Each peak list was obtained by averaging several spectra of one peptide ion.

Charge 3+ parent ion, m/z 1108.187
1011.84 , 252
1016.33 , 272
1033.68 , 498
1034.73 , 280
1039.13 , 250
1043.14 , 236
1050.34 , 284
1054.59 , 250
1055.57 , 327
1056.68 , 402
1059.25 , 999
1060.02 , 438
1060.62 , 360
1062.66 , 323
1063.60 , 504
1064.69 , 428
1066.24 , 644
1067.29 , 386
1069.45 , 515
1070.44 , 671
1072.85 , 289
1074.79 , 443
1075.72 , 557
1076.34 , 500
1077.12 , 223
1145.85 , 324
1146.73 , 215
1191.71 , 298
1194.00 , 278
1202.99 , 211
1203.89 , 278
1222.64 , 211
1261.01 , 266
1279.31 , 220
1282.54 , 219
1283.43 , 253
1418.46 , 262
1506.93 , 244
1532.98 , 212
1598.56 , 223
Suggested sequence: KDDEMALDDFNFFDANKDGFIDKEEIIK
Posterior probability: 60%
Other possibilities: none
Fragment matches: {"1145.85": "y19++", "1191.71": "y10", "1202.99": "y20++", "1261.01": "y21++", "1282.54": "b22++", "1418.46": "y24++"}

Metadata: Sampled organism(s): Plasmodium falciparum. The experiment used CID for fragmentation. Low-resolution MS/MS; allow 0.5 m/z on fragment masses.